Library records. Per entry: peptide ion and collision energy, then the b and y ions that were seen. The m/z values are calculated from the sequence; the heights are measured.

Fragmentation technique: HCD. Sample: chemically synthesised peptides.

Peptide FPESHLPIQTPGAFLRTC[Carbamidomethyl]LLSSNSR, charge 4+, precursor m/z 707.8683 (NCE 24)
MZ=839.938|INT=100 = y15++
MZ=560.295|INT=54 = y15+++
MZ=890.462|INT=28 = y16++
MZ=525.274|INT=21 = b9++
MZ=575.798|INT=18 = b10++
MZ=791.412|INT=15 = y14++
MZ=711.346|INT=12 = b6+
MZ=954.491|INT=10 = y17++
MZ=593.977|INT=8 = y16+++
MZ=706.709|INT=8 = y19+++
MZ=921.483|INT=7 = b8+
MZ=1150.589|INT=7 = b10+
MZ=461.245|INT=6 = b8++
MZ=404.703|INT=5 = b7++
MZ=727.383|INT=5 = y12++
MZ=762.901|INT=5 = y13++
MZ=894.466|INT=4 = y24+++
MZ=1049.542|INT=4 = b9+
MZ=550.258|INT=3 = y5+
MZ=636.663|INT=3 = y17+++
MZ=856.441|INT=3 = b23+++
MZ=175.119|INT=2 = y1+
MZ=245.128|INT=2 = b2+
MZ=597.306|INT=2 = y10++
MZ=598.262|INT=2 = b5+
MZ=653.848|INT=2 = y11++
MZ=663.342|INT=2 = y6+
MZ=674.358|INT=2 = y18+++
MZ=688.354|INT=2 = b13++
MZ=744.404|INT=2 = y20+++
MZ=808.399|INT=2 = b7+
MZ=862.115|INT=2 = y23+++
MZ=1059.560|INT=2 = y19++
MZ=356.177|INT=1 = b6++
MZ=519.256|INT=1 = y9++
MZ=624.325|INT=1 = b11++
MZ=652.835|INT=1 = b12++
MZ=818.430|INT=1 = b15++
MZ=947.005|INT=1 = b17++

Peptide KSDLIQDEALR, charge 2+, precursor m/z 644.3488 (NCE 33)
MZ=1159.595|INT=100 = y10+
MZ=731.368|INT=99 = y6+
MZ=844.452|INT=83 = y7+
MZ=488.283|INT=54 = y4+
MZ=1072.563|INT=51 = y9+
MZ=957.536|INT=47 = y8+
MZ=175.119|INT=45 = y1+
MZ=603.310|INT=43 = y5+
MZ=331.161|INT=29 = b3+
MZ=359.240|INT=23 = y3+
MZ=444.245|INT=21 = b4+
MZ=557.329|INT=20 = b5+
MZ=216.134|INT=17 = b2+
MZ=800.415|INT=11 = b7+
MZ=288.203|INT=5 = y2+
MZ=1000.495|INT=5 = b9+
MZ=685.388|INT=4 = b6+
MZ=929.457|INT=3 = b8+
MZ=1113.579|INT=3 = b10+
MZ=422.730|INT=1 = y7++

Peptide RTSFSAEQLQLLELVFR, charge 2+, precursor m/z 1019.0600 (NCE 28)
MZ=175.119|INT=100 = y1+
MZ=1503.780|INT=98 = b13+
MZ=534.340|INT=87 = y4+
MZ=752.394|INT=70 = b13++
MZ=779.368|INT=57 = b7+
MZ=1258.752|INT=55 = y10+
MZ=631.330|INT=47 = b11++
MZ=1863.001|INT=37 = b16+
MZ=687.872|INT=34 = b12++
MZ=1715.933|INT=31 = b15+
MZ=574.788|INT=29 = b10++
MZ=1148.569|INT=27 = b10+
MZ=1616.864|INT=25 = b14+
MZ=1881.012|INT=24 = y16+
MZ=808.936|INT=16 = b14++
MZ=322.187|INT=15 = y2+

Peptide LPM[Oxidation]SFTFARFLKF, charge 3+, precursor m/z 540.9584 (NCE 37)
MZ=166.086|INT=100 = y1+
MZ=294.181|INT=37 = y2+
MZ=928.540|INT=35 = y7+
MZ=1029.588|INT=35 = y8+
MZ=781.472|INT=31 = y6+
MZ=632.348|INT=27 = y10++
MZ=1263.688|INT=20 = y10+
MZ=607.805|INT=15 = b10++
MZ=211.144|INT=13 = b2+
MZ=1176.656|INT=11 = y9+
MZ=515.298|INT=8 = y8++
MZ=358.180|INT=7 = b3+
MZ=588.832|INT=7 = y9++
MZ=754.392|INT=7 = y12++
MZ=705.866|INT=5 = y11++
MZ=1067.534|INT=5 = b9+

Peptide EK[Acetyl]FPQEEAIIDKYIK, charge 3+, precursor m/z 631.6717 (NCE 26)
MZ=723.896|INT=100 = y12++
MZ=797.430|INT=64 = y13++
MZ=300.155|INT=8 = b2+
MZ=779.466|INT=6 = y6+
MZ=447.224|INT=4 = b3+
MZ=666.382|INT=4 = y5+
MZ=675.369|INT=4 = y11++
MZ=963.587|INT=4 = y8+
MZ=551.355|INT=3 = y4+
MZ=611.340|INT=3 = y10++
MZ=892.550|INT=3 = y7+
MZ=1221.672|INT=3 = y10+
MZ=147.113|INT=2 = y1+
MZ=446.779|INT=2 = y7++
MZ=465.714|INT=2 = b7++
MZ=482.297|INT=2 = y8++
MZ=801.378|INT=2 = b6+
MZ=1001.457|INT=2 = b8+
MZ=1092.630|INT=2 = y9+
MZ=390.237|INT=1 = y6++
MZ=401.193|INT=1 = b6++
MZ=423.260|INT=1 = y3+
MZ=546.819|INT=1 = y9++
MZ=672.335|INT=1 = b5+

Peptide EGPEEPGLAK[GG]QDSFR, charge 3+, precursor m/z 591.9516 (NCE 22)
MZ=616.823|INT=100 = y10++
MZ=483.244|INT=11 = y7++
MZ=681.344|INT=11 = y11++
MZ=652.305|INT=9 = y5+
MZ=447.725|INT=8 = y6++
MZ=794.392|INT=5 = y13++
MZ=409.219|INT=3 = y3+
MZ=745.865|INT=3 = y12++
MZ=539.786|INT=2 = y8++
MZ=542.209|INT=2 = b5+
MZ=568.296|INT=2 = y9++
MZ=894.443|INT=2 = y6+
MZ=809.368|INT=1 = b8+
MZ=822.902|INT=1 = y14++
MZ=965.480|INT=1 = y7+